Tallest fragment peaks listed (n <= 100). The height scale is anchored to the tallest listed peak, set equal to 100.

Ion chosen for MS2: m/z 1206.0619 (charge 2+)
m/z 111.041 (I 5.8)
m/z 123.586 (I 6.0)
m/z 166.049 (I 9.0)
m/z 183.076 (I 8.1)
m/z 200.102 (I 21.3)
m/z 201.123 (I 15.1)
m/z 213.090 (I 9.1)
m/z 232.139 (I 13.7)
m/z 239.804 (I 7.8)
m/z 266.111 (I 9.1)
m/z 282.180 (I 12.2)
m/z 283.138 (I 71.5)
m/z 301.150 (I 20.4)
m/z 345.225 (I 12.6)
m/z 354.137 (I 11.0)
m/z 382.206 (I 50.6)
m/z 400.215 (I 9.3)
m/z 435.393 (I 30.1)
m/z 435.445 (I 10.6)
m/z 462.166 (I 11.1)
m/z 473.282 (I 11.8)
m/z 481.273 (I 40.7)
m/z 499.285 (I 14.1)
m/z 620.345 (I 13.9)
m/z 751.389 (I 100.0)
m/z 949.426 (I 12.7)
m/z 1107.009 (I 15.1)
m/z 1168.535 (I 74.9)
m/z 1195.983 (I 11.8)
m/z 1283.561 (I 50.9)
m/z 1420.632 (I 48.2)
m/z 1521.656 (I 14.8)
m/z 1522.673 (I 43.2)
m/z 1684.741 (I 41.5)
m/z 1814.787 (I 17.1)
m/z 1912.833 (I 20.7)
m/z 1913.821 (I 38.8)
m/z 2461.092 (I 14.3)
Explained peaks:
y2 +GR	232.14
y3 +I	345.23
y4 +Q	473.28
y5 +F	620.35
y6 +M	751.39
y10	1168.54
y11 +D	1283.56
y12 +H	1420.63
y13 +T	1521.66
y14 +Y	1684.74
y16 +VE	1912.83
b2 +AQ	200.10
b3 +T	301.15
b4 +V	400.22
b5 +V	499.29
b2-NH3	183.08
b3-H2O	283.14
b4-H2O	382.21
b5-H2O	481.27
internal TV	201.12
internal THD	354.14
internal NTDM	462.17
y16 M+1	1913.82
Peptide: AQTVVVEYTHDSNTDMFQIGR (confident)
Formula: C103H159N29O36S; Mass error: -5.4 ppm; Matched intensity: 77%; Organism: Homo sapiens

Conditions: Species sampled: Homo sapiens. Proteolysis: trypsin. The experiment used HCD for fragmentation.